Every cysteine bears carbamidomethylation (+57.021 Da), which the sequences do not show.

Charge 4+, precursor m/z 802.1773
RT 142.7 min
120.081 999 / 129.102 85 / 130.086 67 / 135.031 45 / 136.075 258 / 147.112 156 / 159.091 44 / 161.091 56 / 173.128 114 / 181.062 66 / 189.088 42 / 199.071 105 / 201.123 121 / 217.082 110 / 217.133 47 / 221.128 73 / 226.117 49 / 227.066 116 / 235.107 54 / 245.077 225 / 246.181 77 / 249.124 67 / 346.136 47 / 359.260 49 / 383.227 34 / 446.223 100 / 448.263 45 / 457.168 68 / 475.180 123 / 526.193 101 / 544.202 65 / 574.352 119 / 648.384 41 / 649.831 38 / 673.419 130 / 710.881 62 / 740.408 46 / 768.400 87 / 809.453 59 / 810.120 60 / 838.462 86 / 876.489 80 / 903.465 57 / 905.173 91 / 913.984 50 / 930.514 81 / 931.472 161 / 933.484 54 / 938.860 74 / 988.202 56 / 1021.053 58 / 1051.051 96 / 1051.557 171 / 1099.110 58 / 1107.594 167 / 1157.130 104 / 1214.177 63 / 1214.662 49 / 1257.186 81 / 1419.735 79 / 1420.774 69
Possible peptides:
1. EDFTSLSLVLYSRKFPSGTFEQVSQLVK: 0.99
Modifications: none | Elemental formula: C147H229N35O45 | From protein: Vitamin D-binding protein (GC, P02774)
Assignments:
120.081 999 [imm F] / 129.102 85 [y1-H2O] / 130.086 67 [y1-NH3] / 135.031 45 [unassigned] / 136.075 258 [imm Y] / 147.112 156 [y1] / 159.091 44 [unassigned] / 161.091 56 [int(TS-CO)] / 173.128 114 [int(SL-CO)] / 181.062 66 [unassigned] / 189.088 42 [int(TS)] / 199.071 105 [unassigned] / 201.123 121 [int(SL)] / 217.082 110 [a2] / 217.133 47 [unassigned] / 221.128 73 [int(FT-CO)] / 226.117 49 [unassigned] / 227.066 116 [b2-H2O] / 235.107 54 [unassigned] / 245.077 225 [b2] / 246.181 77 [y2] / 249.124 67 [int(FT)] / 346.136 47 [unassigned] / 359.260 49 [y3] / 383.227 34 [unassigned] / 446.223 100 [unassigned] / 448.263 45 [unassigned] / 457.168 68 [unassigned] / 475.180 123 [b4-H2O] / 526.193 101 [unassigned] / 544.202 65 [unassigned] / 574.352 119 [y5] / 648.384 41 [unassigned] / 649.831 38 [unassigned] / 673.419 130 [y6] / 710.881 62 [unassigned] / 740.408 46 [unassigned] / 768.400 87 [unassigned] / 809.453 59 [y21+++] / 810.120 60 [unassigned] / 838.462 86 [y22+++] / 876.489 80 [unassigned] / 903.465 57 [unassigned] / 905.173 91 [y24+++] / 913.984 50 [unassigned] / 930.514 81 [y8] / 931.472 161 [unassigned] / 933.484 54 [b16-H2O++] / 938.860 74 [y25+++] / 988.202 56 [unassigned] / 1021.053 58 [unassigned] / 1051.051 96 [y18++] / 1051.557 171 [y18++ 13C] / 1099.110 58 [unassigned] / 1107.594 167 [y19++] / 1157.130 104 [y20++] / 1214.177 63 [unassigned] / 1214.662 49 [unassigned] / 1257.186 81 [y22++] / 1419.735 79 [y13] / 1420.774 69 [unassigned]

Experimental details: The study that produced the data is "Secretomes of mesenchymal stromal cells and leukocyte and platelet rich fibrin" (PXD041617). Sample source (organism): Homo sapiens. Recorded for this sample: material: L-PRF conditioned medium; extract: conditioned medium, 3 kDa ultrafiltration. Digest: trypsin. For these measurements the instrument was LTQ Orbitrap Elite and fragmentation was done by HCD.